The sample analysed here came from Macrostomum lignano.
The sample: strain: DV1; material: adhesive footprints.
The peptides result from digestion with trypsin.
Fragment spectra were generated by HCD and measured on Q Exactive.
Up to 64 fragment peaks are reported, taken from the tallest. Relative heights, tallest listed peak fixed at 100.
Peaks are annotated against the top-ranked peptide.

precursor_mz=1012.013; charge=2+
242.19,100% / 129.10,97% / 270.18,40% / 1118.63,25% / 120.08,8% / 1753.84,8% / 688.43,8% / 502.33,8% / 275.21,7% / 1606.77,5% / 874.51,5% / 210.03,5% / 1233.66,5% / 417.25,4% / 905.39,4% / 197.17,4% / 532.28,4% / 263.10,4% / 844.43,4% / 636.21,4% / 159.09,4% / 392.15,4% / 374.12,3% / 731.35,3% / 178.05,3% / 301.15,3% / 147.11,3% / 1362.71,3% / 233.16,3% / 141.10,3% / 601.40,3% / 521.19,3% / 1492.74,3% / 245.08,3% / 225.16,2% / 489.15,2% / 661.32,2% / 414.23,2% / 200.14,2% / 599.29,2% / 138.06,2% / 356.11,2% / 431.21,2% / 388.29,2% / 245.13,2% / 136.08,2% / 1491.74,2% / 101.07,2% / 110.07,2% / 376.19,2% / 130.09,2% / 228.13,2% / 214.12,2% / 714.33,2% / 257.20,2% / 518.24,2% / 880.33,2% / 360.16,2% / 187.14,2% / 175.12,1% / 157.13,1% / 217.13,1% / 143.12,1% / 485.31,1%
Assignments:
  147.11 y1
  275.21 y2
  388.29 y3
  502.33 y4
  601.40 y5
  688.43 y6
  874.51 y7
  1118.63 y9
  1233.66 y10
  1362.71 y11
  1491.74 y12
  1606.77 y13
  1753.84 y14
  270.18 b2
  417.25 b3
  532.28 b4
  661.32 b5
  905.39 b7
  130.09 y1-NH3
  257.20 y2-H2O
  485.31 y4-NH3
  129.10 a1
  242.19 a2
  200.14 internal NI-CO
  214.12 internal VN
  217.13 internal PF-CO
  228.13 internal NI
  245.08 internal DE
  245.13 internal PF
  263.10 internal FD
  301.15 internal SVN
  356.11 internal DEE-H2O
  360.16 internal DPF
  374.12 internal DEE
  376.19 internal LFD
  392.15 internal FDE
  414.23 internal SVNI
  431.21 internal PFW
  489.15 internal DEED
  518.24 internal PFWS
  521.19 internal FDEE
  731.35 internal PFWSVN
  120.08 F immonium
  159.09 W immonium
  1492.74 y12 isotope
Best candidate: (+57.02)-VLFDEEDPFWSVNIKK (70%); else anything else (30%)
Neutral mass: 2022.011 Da